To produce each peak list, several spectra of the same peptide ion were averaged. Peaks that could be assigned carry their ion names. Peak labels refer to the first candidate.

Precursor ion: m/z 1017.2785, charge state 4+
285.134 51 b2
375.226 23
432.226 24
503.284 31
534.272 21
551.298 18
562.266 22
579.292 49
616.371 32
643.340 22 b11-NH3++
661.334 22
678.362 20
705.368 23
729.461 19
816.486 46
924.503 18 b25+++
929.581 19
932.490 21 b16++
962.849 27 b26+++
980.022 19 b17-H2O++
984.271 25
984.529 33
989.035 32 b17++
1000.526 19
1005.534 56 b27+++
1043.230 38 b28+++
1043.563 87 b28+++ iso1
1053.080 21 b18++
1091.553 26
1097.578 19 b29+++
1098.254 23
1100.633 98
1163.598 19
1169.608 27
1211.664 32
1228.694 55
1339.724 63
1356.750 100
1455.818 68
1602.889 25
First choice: HFTLKSDVLFNFNKATLKPEGQAALDQLYSQLSNLD, probability 90%
PTMs: none
Calculated monoisotopic mass: 4065.0847 Da
Taxon: Escherichia coli
Residues the ladder does not order: H1-F2, T3-T16, P19-L25, S30-D36

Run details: This one is from Escherichia coli. Which fragmentation method? HCD.